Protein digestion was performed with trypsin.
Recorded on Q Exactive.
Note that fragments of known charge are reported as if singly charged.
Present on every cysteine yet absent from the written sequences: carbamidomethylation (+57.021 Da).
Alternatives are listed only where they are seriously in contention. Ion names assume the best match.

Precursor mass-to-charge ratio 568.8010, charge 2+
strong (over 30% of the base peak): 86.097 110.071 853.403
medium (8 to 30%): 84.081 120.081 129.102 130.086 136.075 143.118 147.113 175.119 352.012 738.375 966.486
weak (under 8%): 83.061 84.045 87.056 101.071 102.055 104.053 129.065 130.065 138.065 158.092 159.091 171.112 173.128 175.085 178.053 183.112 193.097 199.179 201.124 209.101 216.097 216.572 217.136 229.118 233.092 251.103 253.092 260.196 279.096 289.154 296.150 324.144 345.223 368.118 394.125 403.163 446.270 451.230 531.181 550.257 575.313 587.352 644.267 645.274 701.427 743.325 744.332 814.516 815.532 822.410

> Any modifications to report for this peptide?
No, there is none to report.

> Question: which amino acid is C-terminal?
Arginine, R.

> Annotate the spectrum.
y1 +R: 175.119
y3 +GI: 345.223
y4 +T: 446.270
y5 +E: 575.313
y6 +Y: 738.375
y7 +D: 853.403
y8 +I: 966.486
b2 +GL: 171.112
y1-NH3: 158.092
a2: 143.118
ID-CO internal: 201.124
ID internal: 229.118
DY-CO internal: 251.103
DY internal: 279.096
immonium E-H2O: 84.045
immonium L/I: 86.097
immonium E: 102.055
immonium Y: 136.075

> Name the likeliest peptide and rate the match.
{"GLIDYETGIR": "99%"}

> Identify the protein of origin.
Dystonin (Dst, A0A8I5ZQD4), residues 1754 to 1763.

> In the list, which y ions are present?
y1, y3, y4, y5, y6, y7 and y8.

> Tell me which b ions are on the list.
b2.